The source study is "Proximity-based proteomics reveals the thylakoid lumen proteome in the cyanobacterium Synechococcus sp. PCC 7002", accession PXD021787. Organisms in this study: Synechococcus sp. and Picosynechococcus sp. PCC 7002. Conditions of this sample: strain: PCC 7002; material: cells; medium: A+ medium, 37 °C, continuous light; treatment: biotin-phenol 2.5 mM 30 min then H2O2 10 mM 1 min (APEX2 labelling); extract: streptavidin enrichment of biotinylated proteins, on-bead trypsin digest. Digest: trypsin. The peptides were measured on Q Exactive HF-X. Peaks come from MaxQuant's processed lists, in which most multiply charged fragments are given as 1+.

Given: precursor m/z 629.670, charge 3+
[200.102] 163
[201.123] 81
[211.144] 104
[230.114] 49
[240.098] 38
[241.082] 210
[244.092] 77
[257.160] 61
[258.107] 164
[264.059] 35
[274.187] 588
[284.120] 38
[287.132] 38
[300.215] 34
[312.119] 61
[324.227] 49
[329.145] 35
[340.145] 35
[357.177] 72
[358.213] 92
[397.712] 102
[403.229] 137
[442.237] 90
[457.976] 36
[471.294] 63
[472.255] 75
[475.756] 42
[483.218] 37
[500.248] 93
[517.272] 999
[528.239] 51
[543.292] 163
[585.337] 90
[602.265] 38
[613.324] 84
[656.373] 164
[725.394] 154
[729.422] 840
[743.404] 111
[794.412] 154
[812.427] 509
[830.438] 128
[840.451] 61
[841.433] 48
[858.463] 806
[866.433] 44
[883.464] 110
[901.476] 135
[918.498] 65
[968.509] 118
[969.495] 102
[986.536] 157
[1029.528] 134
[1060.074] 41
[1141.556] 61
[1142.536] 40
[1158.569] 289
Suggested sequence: LPLFNASSAQEVLNEVR (secure)
Elemental formula: C83H135N23O27
Share of listed intensity explained: 83%
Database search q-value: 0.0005
From protein: Ribulose bisphosphate carboxylase small subunit (cbbS, Q44178)
Precursor neutral mass: 1885.988 Da
What each peak is:
517.272 → y4
729.422 → y6
858.463 → y7
274.187 → y2
812.427 → b8-H2O
1158.569 → b11
656.373 → b6
258.107 → QE internal
543.292 → PLFNA internal
200.102 → AQ internal
725.394 → b7-H2O
403.229 → y3
901.476 → b9
1029.528 → b10
830.438 → b8
968.509 → y8-H2O
743.404 → b7
883.464 → b9-H2O
211.144 → b2
969.495 → y8-NH3
500.248 → y4-NH3
358.213 → PLF internal
585.337 → b5
613.324 → y5-NH3
244.092 → NE internal
472.255 → PLFN internal
357.177 → QEV internal
471.294 → b4
257.160 → y2-NH3
840.451 → y7-H2O
1141.556 → b11-NH3
324.227 → b3
230.114 → QE-CO internal
841.433 → y7-NH3
287.132 → SAQ internal
240.098 → QE-H2O internal
329.145 → AQE internal